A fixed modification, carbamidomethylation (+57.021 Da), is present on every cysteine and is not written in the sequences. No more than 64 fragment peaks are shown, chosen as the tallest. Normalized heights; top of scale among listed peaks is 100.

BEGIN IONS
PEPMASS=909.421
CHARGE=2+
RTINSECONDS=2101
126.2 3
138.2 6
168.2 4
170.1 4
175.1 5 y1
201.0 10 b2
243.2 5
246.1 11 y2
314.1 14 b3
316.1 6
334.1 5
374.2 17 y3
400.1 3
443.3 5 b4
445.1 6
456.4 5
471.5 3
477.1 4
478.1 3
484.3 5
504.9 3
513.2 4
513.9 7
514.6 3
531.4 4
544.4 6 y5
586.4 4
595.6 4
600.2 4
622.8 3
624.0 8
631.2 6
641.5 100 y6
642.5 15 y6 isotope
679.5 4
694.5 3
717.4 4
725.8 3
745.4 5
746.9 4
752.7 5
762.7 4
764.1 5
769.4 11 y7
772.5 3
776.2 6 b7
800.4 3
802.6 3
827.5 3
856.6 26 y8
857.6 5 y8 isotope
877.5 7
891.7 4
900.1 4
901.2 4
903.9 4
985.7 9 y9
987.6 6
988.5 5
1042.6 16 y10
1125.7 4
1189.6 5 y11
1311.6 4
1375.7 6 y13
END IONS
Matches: {"AEIEGEM(ox)GESQPGLQAR": "99%"}
PTMs: oxidation on M7; Chemical formula: C73H120N22O30S; Intensity explained: 57%; Protein: Protein RecA (recA, A0A1S1P431); Protein's organism: Methylorubrum extorquens; Observed mass: 1816.827 Da

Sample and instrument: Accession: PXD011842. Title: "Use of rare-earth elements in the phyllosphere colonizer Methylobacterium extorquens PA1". Sample from Methylorubrum extorquens PA1. The sample: strain: PA1; material: bacterial cells; setting: in planta (Arabidopsis thaliana phyllosphere). The peptides result from digestion with trypsin. The mass spectrometer used was Orbitrap Fusion, with HCD as the fragmentation method. Fragments were measured at unit resolution, so match them within 0.5 m/z.